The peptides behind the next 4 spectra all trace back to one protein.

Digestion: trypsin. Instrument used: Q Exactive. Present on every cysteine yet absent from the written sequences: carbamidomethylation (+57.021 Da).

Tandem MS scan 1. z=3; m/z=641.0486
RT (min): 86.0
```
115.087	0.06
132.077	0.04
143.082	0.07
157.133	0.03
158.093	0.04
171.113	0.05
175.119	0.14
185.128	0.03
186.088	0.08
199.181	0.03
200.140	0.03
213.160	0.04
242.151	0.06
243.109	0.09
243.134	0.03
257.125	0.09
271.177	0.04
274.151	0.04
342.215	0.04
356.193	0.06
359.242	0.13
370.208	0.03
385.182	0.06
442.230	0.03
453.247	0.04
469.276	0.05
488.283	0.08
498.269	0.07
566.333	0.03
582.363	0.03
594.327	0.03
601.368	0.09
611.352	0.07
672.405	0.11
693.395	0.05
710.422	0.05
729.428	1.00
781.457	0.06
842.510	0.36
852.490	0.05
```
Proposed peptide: AANQILVAANLIGAIEAIR, very strong
Fragment matches: 115.087 -> a2; 143.082 -> b2; 157.133 -> AI-CO internal; 158.093 -> y1-NH3; 171.113 -> VA internal; 175.119 -> y1; 185.128 -> AI internal; 186.088 -> AN internal; 213.160 -> LV internal; 242.151 -> QI internal; 243.109 -> NQ internal; 243.134 -> IE internal; 257.125 -> b3; 271.177 -> y2-NH3; 342.215 -> y3-NH3; 356.193 -> NQI internal; 359.242 -> y3; 370.208 -> AANL internal; 385.182 -> b4; 469.276 -> NQIL internal; 488.283 -> y4; 498.269 -> b5; 594.327 -> b6-NH3; 601.368 -> y5; 611.352 -> b6; 672.405 -> y6; 693.395 -> b7-NH3; 710.422 -> b7; 729.428 -> y7; 781.457 -> b8; 842.510 -> y8; 852.490 -> b9

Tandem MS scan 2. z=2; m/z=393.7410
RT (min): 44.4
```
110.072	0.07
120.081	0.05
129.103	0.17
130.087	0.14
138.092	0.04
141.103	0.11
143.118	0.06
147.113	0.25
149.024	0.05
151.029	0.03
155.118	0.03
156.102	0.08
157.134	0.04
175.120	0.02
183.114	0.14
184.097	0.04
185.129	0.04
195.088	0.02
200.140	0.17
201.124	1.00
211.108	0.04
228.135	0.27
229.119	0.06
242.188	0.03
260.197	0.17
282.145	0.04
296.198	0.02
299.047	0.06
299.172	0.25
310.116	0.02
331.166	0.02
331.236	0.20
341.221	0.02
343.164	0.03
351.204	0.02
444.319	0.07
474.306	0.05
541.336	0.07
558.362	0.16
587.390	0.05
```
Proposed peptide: DLNIALK, strong
Fragment matches: 129.103 -> y1-H2O; 130.087 -> y1-NH3; 147.113 -> y1; 157.134 -> IA-CO internal; 185.129 -> IA internal; 200.140 -> LN-CO internal; 201.124 -> a2; 211.108 -> b2-H2O; 228.135 -> LN internal; 229.119 -> b2; 242.188 -> y2-H2O; 260.197 -> y2; 299.172 -> NIA internal; 331.236 -> y3; 341.221 -> LNI internal; 343.164 -> b3; 444.319 -> y4; 541.336 -> y5-NH3; 558.362 -> y5

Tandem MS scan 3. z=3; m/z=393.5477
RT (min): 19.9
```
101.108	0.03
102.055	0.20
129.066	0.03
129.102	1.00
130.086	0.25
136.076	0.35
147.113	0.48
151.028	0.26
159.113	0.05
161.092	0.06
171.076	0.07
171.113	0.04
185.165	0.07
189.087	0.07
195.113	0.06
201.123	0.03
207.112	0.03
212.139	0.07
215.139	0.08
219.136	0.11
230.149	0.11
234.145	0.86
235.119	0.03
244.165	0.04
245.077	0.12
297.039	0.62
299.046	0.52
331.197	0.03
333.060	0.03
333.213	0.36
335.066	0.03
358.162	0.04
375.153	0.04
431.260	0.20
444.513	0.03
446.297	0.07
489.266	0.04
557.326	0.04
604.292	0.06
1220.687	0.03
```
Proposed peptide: TKTSADEIVSK, very strong
Fragment matches: 101.108 -> imm K; 102.055 -> imm E; 129.102 -> y1-H2O; 130.086 -> y1-NH3; 147.113 -> y1; 212.139 -> b2-H2O; 215.139 -> y4-NH3(2+); 230.149 -> b2; 234.145 -> y2; 331.197 -> b3; 333.213 -> y3; 358.162 -> b7-H2O(2+); 375.153 -> TSAD internal; 446.297 -> y4; 489.266 -> b5; 557.326 -> y5-H2O; 604.292 -> b6

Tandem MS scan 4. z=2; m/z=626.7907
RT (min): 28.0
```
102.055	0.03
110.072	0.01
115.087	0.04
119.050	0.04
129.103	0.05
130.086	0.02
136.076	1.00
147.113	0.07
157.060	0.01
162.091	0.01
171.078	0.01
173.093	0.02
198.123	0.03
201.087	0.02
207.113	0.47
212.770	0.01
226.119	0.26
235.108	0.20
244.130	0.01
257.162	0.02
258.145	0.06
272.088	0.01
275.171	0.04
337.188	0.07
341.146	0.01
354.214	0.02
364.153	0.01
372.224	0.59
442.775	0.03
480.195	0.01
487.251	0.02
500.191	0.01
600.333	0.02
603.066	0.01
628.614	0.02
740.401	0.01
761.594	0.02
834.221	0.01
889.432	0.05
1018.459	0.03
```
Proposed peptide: YAESSDLDPQK, very strong
Fragment matches: 102.055 -> imm E; 129.103 -> y1-H2O; 130.086 -> y1-NH3; 136.076 -> imm Y; 147.113 -> y1; 173.093 -> AE-CO internal; 198.123 -> PQ-CO internal; 201.087 -> AE internal; 207.113 -> a2; 226.119 -> PQ internal; 235.108 -> b2; 257.162 -> y2-H2O; 258.145 -> y2-NH3; 275.171 -> y2; 341.146 -> DPQ internal; 354.214 -> y3-H2O; 364.153 -> b3; 372.224 -> y3; 487.251 -> y4; 600.333 -> y5; 889.432 -> y8

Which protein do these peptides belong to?
NAD(P)-dependent oxidoreductase (ykwC, A0A0B7GUF0, Treponema phagedenis).

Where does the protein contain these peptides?
TKTSADEIVSK (37-47), AANQILVAANLIGAIEAIR (176-194), YAESSDLDPQK (195-205), DLNIALK (244-250).

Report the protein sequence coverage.
48 of 293 amino acid residues (16%).